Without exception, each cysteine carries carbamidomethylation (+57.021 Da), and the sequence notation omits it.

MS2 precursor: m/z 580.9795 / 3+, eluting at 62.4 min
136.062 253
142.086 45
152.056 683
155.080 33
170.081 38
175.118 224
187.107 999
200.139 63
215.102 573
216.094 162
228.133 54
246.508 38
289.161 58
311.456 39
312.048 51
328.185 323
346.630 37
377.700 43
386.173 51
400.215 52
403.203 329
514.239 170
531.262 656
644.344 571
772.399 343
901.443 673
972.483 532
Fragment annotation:
175.118 y1
187.107 a2
200.139 NL-CO internal
215.102 b2
228.133 NL internal
289.161 y2
328.185 b3
386.173 y3-NH3
400.215 TNLA internal
403.203 y3
514.239 y4-NH3
531.262 y4
644.344 y5
772.399 y6
901.443 y7
972.483 y8
Best candidate: DVILTNLAEQLQNNR
Posterior probability: 99%
Chemical formula: C73H125N23O26 | Monoisotopic mass: 1739.9166 Da | Backbone bonds with an ion: 10 of 14 | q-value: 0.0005 | Organism: Homo sapiens | Order not fixed by the main ion series: D1-V2, L4-L7

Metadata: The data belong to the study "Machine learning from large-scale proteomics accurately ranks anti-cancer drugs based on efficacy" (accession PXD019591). Organism: Homo sapiens. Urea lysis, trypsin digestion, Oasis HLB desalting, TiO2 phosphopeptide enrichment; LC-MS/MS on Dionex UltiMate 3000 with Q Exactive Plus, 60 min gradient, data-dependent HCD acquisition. Experimental condition: material: cancer cell line. Peptides were produced with trypsin as the protease. The measurements were made on Q Exactive Plus.